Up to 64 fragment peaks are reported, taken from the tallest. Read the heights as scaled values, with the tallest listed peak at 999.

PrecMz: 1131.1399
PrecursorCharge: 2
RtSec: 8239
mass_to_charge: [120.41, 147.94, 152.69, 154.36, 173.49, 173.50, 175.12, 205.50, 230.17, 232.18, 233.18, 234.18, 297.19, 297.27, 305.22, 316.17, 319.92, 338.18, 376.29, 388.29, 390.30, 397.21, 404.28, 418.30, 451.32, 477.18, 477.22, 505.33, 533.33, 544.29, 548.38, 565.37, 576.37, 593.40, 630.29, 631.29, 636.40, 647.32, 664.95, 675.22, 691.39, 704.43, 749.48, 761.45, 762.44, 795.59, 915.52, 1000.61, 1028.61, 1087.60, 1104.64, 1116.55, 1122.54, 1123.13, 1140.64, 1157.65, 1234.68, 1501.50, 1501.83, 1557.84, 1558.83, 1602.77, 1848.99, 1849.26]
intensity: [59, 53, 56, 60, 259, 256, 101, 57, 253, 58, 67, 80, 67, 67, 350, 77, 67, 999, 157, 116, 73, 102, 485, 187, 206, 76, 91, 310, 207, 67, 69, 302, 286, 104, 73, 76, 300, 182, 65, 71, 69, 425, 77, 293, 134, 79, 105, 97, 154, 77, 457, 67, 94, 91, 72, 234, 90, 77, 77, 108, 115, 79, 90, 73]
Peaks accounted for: {"451.32": "y1", "565.37": "y2", "636.40": "y3", "749.48": "y4", "1104.64": "y8", "404.28": "b1", "505.33": "b2", "576.37": "b3", "704.43": "b4", "761.45": "b5", "915.52": "b7", "1028.61": "b8", "1157.65": "b9", "376.29": "a1", "548.38": "a3", "1000.61": "a8", "397.21": "int. PGLE", "305.22": "tag ion"}
Proposed peptide: [+304.2071]-VTAQGPGLEPSGNIANK[+304.2071]
How sure: 0.99
Modifications: a TMTpro tag on the N-terminus and a TMTpro tag on K17; Monoisotopic mass: 2260.2672 Da; Precursor error: -0.9 ppm; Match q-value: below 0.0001; Protein match: Filamin-A (Flna, Q8BTM8); Residues: 384-400; Taxon: Mus musculus; Residues the ladder does not order: P6-G7, P10-N13

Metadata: Sample: Mus musculus. The proteins underwent trypsin digestion. These are HCD spectra acquired on Orbitrap Fusion.